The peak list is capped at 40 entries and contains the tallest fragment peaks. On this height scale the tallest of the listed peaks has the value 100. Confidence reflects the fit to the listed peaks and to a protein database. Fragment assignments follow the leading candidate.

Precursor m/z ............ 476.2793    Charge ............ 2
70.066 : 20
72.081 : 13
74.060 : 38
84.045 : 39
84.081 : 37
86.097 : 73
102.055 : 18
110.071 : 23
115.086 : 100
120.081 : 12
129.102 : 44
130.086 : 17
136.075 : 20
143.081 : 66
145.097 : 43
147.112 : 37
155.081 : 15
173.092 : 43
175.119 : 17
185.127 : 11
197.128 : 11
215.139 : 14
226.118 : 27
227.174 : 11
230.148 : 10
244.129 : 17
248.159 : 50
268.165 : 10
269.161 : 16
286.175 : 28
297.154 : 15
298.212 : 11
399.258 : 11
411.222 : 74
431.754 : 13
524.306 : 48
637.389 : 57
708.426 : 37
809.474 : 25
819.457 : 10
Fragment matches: 147.112 y1+; 248.159 y2+; 411.222 y3+; 524.306 y4+; 637.389 y5+; 708.426 y6+; 809.474 y7+; 143.081 b2+; 244.129 b3+; 129.102 y1-H2O+; 130.086 y1-NH3+; 230.148 y2-H2O+; 431.754 y8-H2O++; 226.118 b3-H2O+; 297.154 b4-H2O+; 115.086 a2+; 145.097 internal-AT-CO; 155.081 internal-AT-H2O; 173.092 internal-AT; 185.127 internal-AL; 227.174 internal-LI; 268.165 internal-TAL-H2O; 286.175 internal-TAL; 298.212 internal-ALI; 399.258 internal-TALI; 74.060 imm(T); 84.081 imm(K-NH3); 86.097 imm(L/I); 136.075 imm(Y)
Peptide: AATALIYTK (0.99)
Calculated mass: 950.5437 Da
Precursor error: +0.4 ppm
Backbone bonds with an ion: 7 of 8
Measured neutral mass: 950.544 Da

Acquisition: Proteolytic enzyme: trypsin.